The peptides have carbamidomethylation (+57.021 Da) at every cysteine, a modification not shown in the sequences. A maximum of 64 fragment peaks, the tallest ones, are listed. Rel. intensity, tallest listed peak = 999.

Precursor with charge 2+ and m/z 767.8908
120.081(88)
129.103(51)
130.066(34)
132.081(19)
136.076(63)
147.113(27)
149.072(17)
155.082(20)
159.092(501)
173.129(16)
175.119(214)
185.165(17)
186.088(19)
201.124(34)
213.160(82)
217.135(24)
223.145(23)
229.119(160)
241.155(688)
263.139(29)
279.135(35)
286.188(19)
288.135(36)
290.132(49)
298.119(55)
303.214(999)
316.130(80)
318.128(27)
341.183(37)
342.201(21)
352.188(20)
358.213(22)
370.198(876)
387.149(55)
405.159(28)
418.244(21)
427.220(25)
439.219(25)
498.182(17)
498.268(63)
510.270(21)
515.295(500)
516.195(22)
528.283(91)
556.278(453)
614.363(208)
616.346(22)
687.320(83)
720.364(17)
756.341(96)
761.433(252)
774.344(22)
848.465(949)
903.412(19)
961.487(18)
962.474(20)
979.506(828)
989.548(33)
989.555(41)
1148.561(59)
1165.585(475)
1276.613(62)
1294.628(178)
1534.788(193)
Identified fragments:
y1 +R 175.119
y2 +K 303.214
y3 +D 418.244
y4 +P 515.295
y5 +V 614.363
y6 +F 761.433
y7 +S 848.465
y8 +M 979.506
y9 +W 1165.585
y10 +E 1294.628
b2 +(+27.99)-IV 241.155
b3 +E 370.198
b4 +W 556.278
b5 +M 687.320
b6 +S 774.344
y2-NH3 286.188
y4-NH3 498.268
y8-H2O 961.487
y8-NH3 962.474
y9-NH3 1148.561
y10-H2O 1276.613
b2-H2O 223.145
b3-H2O 352.188
b6-H2O 756.341
b7-H2O 903.412
a2 213.160
a3 342.201
a4 528.283
internal VE-CO 201.124
internal VE 229.119
internal EW-CO 288.135
internal WM-CO 290.132
internal EW-H2O 298.119
internal EW 316.130
internal WM 318.128
internal PDK 341.183
internal WMS-H2O 387.149
internal WMS 405.159
Imm-F 120.081
Imm-W 159.092
Candidate: (+27.99)-IVEWMSFVPDKR, 90%
Chemical formula: C71H107N17O19S | Theoretical neutral mass: 1533.7650 Da | Share of listed intensity explained: 91% | Bond coverage: 10 of 11 | Source protein: Biotin carboxylase (SMACR_09567, A0A8S8ZG96) | Protein positions: 1826-1837 | Protein's organism: Sordaria macrospora | Observed mass: 1533.767 Da | Stretches of unproven order: I1-V2

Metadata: In terms of species, the sample is from Sordaria macrospora. Sample details: material: mycelium; medium: Sordaria Westergaard's medium with 50 nM biotin and 40 mg/L arginine; time: 4 days growth; treatment: biotin boost 10 µM, 30 min; extract: biotin affinity purification (Strep-Tactin). Proteolysis: trypsin. The data come from Q Exactive HF. The software merged each recognised isotope cluster into one peak at charge 1.